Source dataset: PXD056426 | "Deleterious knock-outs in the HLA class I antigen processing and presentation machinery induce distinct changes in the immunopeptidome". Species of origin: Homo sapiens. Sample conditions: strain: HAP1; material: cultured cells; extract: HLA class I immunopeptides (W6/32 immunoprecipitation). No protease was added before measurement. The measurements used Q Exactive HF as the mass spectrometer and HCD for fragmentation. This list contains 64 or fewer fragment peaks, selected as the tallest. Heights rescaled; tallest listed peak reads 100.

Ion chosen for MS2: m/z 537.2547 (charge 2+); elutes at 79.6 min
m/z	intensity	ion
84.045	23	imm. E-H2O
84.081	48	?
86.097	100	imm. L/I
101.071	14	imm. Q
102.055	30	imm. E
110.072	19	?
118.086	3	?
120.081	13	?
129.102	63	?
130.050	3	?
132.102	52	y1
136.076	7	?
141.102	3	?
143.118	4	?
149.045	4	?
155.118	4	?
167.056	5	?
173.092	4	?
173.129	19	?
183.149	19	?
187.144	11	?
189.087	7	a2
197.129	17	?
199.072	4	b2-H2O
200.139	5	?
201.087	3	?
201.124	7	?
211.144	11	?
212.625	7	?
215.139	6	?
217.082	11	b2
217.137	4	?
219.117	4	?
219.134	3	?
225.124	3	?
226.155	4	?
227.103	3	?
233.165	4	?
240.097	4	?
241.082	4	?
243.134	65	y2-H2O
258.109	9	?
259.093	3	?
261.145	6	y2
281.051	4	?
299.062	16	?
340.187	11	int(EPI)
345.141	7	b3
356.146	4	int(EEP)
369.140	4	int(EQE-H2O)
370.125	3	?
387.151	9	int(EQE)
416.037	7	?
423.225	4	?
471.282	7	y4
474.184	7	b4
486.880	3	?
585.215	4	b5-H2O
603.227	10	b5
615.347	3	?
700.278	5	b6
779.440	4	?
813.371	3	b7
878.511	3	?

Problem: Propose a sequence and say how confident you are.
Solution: SEQEEPIEL, 0.99

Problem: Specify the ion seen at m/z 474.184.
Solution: The peak at m/z 474.184 comes from b4, that is, the first 4 residues (SEQE), charge 1+.